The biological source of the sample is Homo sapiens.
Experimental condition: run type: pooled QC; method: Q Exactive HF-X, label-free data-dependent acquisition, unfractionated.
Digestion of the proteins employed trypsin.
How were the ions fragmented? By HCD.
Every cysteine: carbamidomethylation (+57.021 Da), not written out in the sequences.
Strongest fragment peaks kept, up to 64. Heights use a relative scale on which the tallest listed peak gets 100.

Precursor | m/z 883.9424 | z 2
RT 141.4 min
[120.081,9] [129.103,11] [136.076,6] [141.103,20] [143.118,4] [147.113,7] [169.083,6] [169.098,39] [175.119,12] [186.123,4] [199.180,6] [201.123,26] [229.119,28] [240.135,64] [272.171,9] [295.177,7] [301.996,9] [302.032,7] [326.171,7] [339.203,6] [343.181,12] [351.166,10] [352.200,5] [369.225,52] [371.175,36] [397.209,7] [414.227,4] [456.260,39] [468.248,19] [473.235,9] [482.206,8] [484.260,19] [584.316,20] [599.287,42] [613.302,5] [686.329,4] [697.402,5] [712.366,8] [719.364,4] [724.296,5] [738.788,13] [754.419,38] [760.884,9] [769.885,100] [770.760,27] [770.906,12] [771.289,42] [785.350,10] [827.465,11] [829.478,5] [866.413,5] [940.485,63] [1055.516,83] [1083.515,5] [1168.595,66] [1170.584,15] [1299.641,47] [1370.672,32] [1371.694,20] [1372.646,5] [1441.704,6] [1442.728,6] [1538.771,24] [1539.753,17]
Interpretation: VEPAAMLN[Deamidated]GEGLQSPPR, very high
Modifications: deamidation on N8
Monoisotopic mass: 1765.8669 Da
Matched intensity: 74%
Bonds covered: 14 of 16
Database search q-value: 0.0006
Taxon: Homo sapiens
Precursor neutral mass: 1765.870 Da
Fragment ions:
int(PA-CO): 141.103
int(PA): 169.098
y(1): 175.119
a(2): 201.123
b(2): 229.119
int(PAA): 240.135
y(2): 272.171
b(3): 326.171
y(3)-NH3: 352.200
y(3): 369.225
int(PAAM): 371.175
b(4): 397.209
y(4): 456.260
b(5): 468.248
int(PAAML): 484.260
y(5): 584.316
b(6): 599.287
y(6): 697.402
b(7): 712.366
y(7): 754.419
y(15)-H2O++: 760.884
y(15)++: 769.885
b(9)-H2O: 866.413
y(9): 940.485
y(10): 1055.516
y(11): 1168.595
y(12): 1299.641
y(13): 1370.672
y(14): 1441.704
y(15): 1538.771